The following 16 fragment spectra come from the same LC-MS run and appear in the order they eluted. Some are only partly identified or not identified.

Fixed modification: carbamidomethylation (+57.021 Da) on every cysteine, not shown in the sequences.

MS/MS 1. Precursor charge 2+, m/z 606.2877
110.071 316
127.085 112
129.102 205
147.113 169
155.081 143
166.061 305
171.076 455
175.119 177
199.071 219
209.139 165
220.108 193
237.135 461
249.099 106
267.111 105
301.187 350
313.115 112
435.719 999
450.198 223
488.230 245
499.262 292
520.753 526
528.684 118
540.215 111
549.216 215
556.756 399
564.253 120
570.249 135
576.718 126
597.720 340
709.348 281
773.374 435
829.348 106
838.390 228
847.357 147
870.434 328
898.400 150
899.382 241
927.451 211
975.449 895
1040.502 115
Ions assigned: 147.113: y1 +K; 709.348: y6; 838.390: y7 +E; 975.449: y8 +H; 488.230: y8^2; 556.756: y9^2 +H; 237.135: b2 +VH; 129.102: y1-18; 209.139: a2; 110.071: imm H
Putative peptide: VHHEPQLSDK, carrying a sodium ion in place of a proton (+21.982 Da) at an undetermined site (fairly confident, 90%)
From protein: Calumenin (CALU, Q3T0K1)
Position in protein: 28-37
Neutral mass: 1210.561 Da

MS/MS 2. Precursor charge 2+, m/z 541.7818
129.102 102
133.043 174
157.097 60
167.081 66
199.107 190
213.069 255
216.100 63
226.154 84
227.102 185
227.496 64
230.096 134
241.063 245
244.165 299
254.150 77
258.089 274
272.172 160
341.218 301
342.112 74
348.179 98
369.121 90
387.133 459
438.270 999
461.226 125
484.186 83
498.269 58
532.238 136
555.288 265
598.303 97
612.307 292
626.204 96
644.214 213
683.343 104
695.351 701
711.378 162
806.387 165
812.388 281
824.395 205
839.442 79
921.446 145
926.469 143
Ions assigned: 272.172: y2 +PR; 555.288: y5 +P(+15.99)P(+15.99)G; 612.307: y6 +G; 711.378: y7 +V; 839.442: y9 +GA; 926.469: y10 +S; 157.097: b2 +GV; 129.102: a2
Putative peptide: GVSGAVGP(+15.99)P(+15.99)GPR (tentative, 60%); alternatively GVSGAVGPP(+15.99)GP(+15.99)R (doubtful, 15%); alternatively something unlisted (doubtful, 25%)
The peaks do not settle the modification site.
Neutral mass: 1081.549 Da

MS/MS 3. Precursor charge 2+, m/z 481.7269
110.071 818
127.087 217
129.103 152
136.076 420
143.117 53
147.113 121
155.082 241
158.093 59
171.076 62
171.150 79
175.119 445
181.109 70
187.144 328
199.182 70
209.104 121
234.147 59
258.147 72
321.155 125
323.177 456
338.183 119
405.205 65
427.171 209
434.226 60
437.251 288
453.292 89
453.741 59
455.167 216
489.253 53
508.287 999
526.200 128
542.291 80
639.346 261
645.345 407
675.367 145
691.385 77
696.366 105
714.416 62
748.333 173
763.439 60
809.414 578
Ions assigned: 175.119: y1 +R; 338.183: y2 +Y; 437.251: y3 +V; 508.287: y4 +A; 645.345: y5 +H; 323.177: y5^2; 455.167: b4; 526.200: b5 +A; 158.093: y1-17; 321.155: y2-17; 427.171: a4; 181.109: int. HA-28; 209.104: int. HA; 110.071: imm H; 136.076: imm Y
Putative peptide: GN(-17.03)YHAVYR (leaning, 70%); alternatively something unlisted (doubtful, 30%)
Neutral mass: 961.439 Da

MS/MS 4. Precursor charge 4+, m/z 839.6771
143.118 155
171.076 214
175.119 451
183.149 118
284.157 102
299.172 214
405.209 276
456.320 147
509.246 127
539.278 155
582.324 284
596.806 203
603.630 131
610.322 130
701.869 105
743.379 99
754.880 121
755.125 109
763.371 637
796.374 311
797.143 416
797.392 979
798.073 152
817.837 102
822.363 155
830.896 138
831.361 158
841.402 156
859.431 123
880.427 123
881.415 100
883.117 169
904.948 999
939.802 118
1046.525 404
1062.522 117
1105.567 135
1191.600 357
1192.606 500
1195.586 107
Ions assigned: 175.119: y1 +R; 763.371: y16^2; 509.246: y16^3; 904.948: y19^2 +P(+15.99)GL; 603.630: y19^3; 1046.525: y22^2 +P(+15.99)GI; 1195.586: y25^2 +P(+15.99)GK; 797.392: y25^3; 883.117: y28^3 +AGE; 939.802: y30^3 +GL; 1062.522: y34^3; 797.143: y34^4; 284.157: b3 +GLP(+15.99); 539.278: b6 +GPT; 859.431: b19^2; 143.118: a2; 171.076: int. P(+15.99)G; 299.172: int. P(+15.99)GK; 582.324: int. P(+15.99)GKP(+15.99)GI
Putative peptide: GLP(+15.99)GPTGLAGEP(+15.99)GKP(+15.99)GIP(+15.99)GLP(+15.99)GPAGSVGEAGRP(+15.99)GER (doubtful, 35%); alternatively something unlisted (leaning, 65%)
Neutral mass: 3354.679 Da

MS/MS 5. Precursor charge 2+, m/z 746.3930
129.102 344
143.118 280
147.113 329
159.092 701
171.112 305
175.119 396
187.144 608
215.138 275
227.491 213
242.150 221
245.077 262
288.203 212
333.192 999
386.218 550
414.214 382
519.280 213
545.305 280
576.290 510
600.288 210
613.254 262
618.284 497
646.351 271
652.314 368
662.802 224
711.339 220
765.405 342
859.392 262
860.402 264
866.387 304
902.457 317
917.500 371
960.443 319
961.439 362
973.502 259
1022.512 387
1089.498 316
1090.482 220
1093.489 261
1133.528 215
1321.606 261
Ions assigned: 147.113: y1 +K; 129.102: y1-18; 618.284: y6-18; 860.402: y8-18; 215.138: a2
Putative peptide: LEKLEELTMDAAK as its M+1 isotope (doubtful, 30%); alternatively TLRSGMATRTPSGR as its M+1 isotope (doubtful, 20%); alternatively something unlisted (tentative, 50%)
The fragments do not clearly separate these candidates.
Neutral mass: 1490.771 Da (M+1 peak)

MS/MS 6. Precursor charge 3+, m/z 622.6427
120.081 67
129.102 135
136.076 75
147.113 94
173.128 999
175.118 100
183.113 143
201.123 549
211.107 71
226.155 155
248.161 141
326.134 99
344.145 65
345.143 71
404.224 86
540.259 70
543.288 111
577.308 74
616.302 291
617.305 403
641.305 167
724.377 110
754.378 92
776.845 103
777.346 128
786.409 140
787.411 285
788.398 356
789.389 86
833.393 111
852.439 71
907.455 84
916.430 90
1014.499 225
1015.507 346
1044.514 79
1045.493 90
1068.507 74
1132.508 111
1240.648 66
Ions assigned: nothing assigned
Putative peptide: unknown
Neutral mass: 1864.906 Da

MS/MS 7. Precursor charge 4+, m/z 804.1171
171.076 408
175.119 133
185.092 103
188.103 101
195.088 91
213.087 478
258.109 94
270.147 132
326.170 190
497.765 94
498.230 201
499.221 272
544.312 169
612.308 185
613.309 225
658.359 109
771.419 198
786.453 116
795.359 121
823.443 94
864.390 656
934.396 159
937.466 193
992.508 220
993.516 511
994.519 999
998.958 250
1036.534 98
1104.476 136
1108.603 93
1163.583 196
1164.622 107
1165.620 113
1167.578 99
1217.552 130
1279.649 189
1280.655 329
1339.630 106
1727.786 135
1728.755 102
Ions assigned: 175.119: y1 +R; 823.443: y6; 937.466: y7 +N; 1036.534: y8 +V; 1167.578: y9 +M; 1339.630: y11 +GD; 1727.786: y15; 864.390: y15^2; 998.958: y18^2 +P(+15.99)GV; 195.088: b2 +GH; 934.396: b11; 1104.476: b13 +P(+15.99)G; 1217.552: b14 +L; 258.109: int. P(+15.99)GS; 270.147: int. P(+15.99)GV
Putative peptide: GHP(+15.99)GSP(+15.99)GPAGSP(+15.99)GLP(+15.99)GVP(+15.99)GSMGDMVNYDEIKR (doubtful, 25%); alternatively something unlisted (leaning, 75%)
Neutral mass: 3212.439 Da

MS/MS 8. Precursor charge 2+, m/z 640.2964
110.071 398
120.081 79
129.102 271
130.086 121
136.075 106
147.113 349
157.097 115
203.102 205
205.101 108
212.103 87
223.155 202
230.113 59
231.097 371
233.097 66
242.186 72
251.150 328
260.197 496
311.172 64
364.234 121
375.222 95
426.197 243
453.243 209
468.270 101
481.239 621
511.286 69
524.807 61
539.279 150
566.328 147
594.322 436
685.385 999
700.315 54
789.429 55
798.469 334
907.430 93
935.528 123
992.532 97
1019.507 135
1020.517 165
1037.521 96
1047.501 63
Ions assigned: 147.113: y1 +K; 700.315: y6; 1047.501: y9 +FSL; 233.097: b2 +TM; 129.102: y1-18; 130.086: y1-17; 205.101: a2; 120.081: imm F; 136.075: imm Y
Putative peptide: TMFSLN(+0.98)SYSTK (tentative, 55%); alternatively something unlisted (tentative, 45%)
Neutral mass: 1278.578 Da

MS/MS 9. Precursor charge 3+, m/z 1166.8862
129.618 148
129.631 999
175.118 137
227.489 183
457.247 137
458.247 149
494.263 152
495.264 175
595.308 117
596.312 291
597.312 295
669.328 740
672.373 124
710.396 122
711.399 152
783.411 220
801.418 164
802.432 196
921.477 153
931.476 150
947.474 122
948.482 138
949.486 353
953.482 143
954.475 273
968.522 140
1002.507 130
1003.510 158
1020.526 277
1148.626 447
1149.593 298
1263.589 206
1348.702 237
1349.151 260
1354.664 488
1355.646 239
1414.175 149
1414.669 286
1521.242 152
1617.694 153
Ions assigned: 175.118: y1 +R; 669.328: y6; 968.522: y9 +LSV; 1354.664: y13; 1263.589: y24^2; 1414.175: y27^2 +MGI; 1521.242: y29^2 +TL; 954.475: b10-18; 1355.646: b14-17; 1414.669: y27^2 M+1
Putative peptide: NADGVTLMGINQTGDQASQNKPSSDLSVPGNPER as its M+1 isotope (tentative, 40%); alternatively N(+0.98)ADGVTLMGINQTGDQASQNKPSSDLSVPGNPER (doubtful, 5%); alternatively NADGVTLMGINQTGDQASQN(+0.98)KPSSDLSVPGNPER (doubtful, 5%); alternatively something unlisted (tentative, 50%)
Neutral mass: 3497.637 Da (M+1 peak)

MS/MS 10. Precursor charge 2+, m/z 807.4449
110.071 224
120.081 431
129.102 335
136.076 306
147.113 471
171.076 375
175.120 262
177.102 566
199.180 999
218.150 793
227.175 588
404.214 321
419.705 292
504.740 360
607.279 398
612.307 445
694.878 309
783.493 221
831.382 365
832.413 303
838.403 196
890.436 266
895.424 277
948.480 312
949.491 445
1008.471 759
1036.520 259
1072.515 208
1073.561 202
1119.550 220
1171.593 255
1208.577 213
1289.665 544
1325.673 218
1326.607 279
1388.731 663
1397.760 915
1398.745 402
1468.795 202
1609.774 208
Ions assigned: 147.113: y1 +K; 218.150: y2 +A; 404.214: y4 +N(+0.98)A; 129.102: y1-18
Putative peptide: KNNLGELINTLN(+0.98)AAK (doubtful, 15%); alternatively KN(+0.98)NLGELINTLNAAK (doubtful, 10%); alternatively KNN(+0.98)LGELINTLNAAK (doubtful, 5%); alternatively something unlisted (leaning, 70%)
The peaks do not settle the modification site.
Neutral mass: 1612.875 Da

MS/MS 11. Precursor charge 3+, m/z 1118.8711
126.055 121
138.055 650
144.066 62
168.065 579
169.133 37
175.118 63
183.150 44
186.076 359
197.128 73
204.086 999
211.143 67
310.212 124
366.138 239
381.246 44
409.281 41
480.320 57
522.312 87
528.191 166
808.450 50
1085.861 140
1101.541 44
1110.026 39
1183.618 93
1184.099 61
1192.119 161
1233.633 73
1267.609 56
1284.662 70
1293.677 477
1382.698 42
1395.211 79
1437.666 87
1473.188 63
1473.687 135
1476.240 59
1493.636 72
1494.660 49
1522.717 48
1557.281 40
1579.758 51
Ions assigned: 1493.636: y13; 1437.666: y25^2; 1473.188: y26^2 +A; 1522.717: y27^2 +V; 197.128: b2 +VP; 310.212: b3 +L; 409.281: b4 +V; 480.320: b5 +A; 1183.618: b22-18^2; 1184.099: b22-17^2; 169.133: a2; 1473.687: y26^2 M+1
Putative peptide: VPLVAPEDLRDDIIENAPTSHTEEYSGEEK as its M+1 isotope (tentative, 55%); alternatively something unlisted (tentative, 45%)
Neutral mass: 3353.591 Da (M+1 peak)

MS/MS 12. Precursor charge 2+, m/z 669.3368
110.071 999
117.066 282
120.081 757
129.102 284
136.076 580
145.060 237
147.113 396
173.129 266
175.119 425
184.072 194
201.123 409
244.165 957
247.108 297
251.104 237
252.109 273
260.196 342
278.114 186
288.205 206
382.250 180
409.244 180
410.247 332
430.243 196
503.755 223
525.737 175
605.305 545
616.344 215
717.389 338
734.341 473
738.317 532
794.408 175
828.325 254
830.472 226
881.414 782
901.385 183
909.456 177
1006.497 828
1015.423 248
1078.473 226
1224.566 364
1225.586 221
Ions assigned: 147.113: y1 +K; 260.196: y2 +L; 794.408: y6; 909.456: y7 +D; 1006.497: y8 +P; 503.755: y8^2; 1224.566: y10 +SM; 201.123: b2 +IS; 828.325: b7; 1078.473: b9 +LH; 129.102: y1-18; 173.129: a2; 110.071: imm H; 120.081: imm F
Putative peptide: ISMPDFDLHLK, carrying a sodium ion in place of a proton (+21.982 Da) at an undetermined site (fairly confident, 90%)
From protein: AHNAK nucleoprotein (AHNAK, A0A3Q1NE82)
Neutral mass: 1336.659 Da

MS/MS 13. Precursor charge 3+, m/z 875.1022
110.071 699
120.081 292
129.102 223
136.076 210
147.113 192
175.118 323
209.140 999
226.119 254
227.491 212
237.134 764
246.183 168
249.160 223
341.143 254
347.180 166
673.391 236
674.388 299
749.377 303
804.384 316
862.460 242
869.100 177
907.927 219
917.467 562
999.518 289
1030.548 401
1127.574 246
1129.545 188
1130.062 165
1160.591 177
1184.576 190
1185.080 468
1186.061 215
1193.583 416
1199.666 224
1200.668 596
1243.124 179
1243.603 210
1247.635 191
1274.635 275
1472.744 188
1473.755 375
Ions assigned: 175.118: y1 +R; 749.377: y7; 862.460: y8 +L; 999.518: y9 +H; 1127.574: y10 +Q; 1274.635: y11 +F; 1129.545: y20^2; 1193.583: y21^2 +Q; 1243.124: y22^2 +V; 237.134: b2 +HV; 1184.576: y21-18^2; 1185.080: y21-17^2; 347.180: b3-18; 209.140: a2; 110.071: imm H; 120.081: imm F
Putative peptide: HVQETTDSILSHFQHLSSSLAER as its M+1 isotope (fairly confident, 90%)
Mods: none
Elemental formula: C112H176N34O39
From protein: Microtubule actin crosslinking factor 1 (MACF1, A0AAA9T0L5)
Position in protein: 4078-4100
Neutral mass: 2622.285 Da (M+1 peak)
Order taken from the database: E4-H12, S17-E22

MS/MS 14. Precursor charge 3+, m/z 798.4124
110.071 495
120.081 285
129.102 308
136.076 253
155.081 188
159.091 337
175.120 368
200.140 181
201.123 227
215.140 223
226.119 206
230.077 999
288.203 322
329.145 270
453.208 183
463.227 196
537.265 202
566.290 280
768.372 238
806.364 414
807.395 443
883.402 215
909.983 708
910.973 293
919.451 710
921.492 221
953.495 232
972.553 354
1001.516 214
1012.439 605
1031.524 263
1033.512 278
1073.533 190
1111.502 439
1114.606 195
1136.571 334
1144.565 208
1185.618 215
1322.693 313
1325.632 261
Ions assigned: nothing assigned
Putative peptide: unassigned
Neutral mass: 2392.215 Da

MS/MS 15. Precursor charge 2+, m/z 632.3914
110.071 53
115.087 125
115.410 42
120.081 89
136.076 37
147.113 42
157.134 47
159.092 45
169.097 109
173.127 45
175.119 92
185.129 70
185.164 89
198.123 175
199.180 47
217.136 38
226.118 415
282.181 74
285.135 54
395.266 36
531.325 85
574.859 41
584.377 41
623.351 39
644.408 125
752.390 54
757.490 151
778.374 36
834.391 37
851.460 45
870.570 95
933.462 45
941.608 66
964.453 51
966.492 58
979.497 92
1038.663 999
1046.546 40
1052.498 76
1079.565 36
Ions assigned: 175.119: y1 +R; 531.325: y5; 644.408: y6 +L; 757.490: y7 +L; 870.570: y8 +I; 941.608: y9 +A; 1038.663: y10 +P; 226.118: b2 +PQ; 574.859: y11-18^2; 198.123: a2; 157.134: int. AI-28; 169.097: int. PA; 185.129: int. AI; 282.181: int. PAI; 395.266: int. PAIL
Putative peptide: PQPAILLLTAAR (confident, 99%)
Mods: none
Elemental formula: C58H102N16O15
From protein: Torsin-1A-interacting protein 1 (TOR1AIP1, F1N4E5)
Position in protein: 422-433
Neutral mass: 1262.768 Da
Order taken from the database: P1-Q2, L8-A11

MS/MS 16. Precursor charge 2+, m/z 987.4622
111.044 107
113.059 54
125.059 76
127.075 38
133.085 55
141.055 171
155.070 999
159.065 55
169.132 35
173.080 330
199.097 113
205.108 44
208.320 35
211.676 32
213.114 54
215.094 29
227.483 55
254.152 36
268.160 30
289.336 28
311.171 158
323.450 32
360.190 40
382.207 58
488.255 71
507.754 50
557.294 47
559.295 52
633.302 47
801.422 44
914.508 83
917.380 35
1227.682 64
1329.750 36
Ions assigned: 488.255: y4; 559.295: y5 +A; 801.422: y7 +EL
Putative peptide: SDEDYLYREELAGFHK as its M+2 isotope (tentative, 60%); alternatively something unlisted (tentative, 40%)
Neutral mass: 1972.910 Da (M+2 peak)

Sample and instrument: In terms of species, the sample is from Bos taurus. Protease: trypsin. Tandem mass spectra were obtained on Q Exactive HF by means of HCD fragmentation.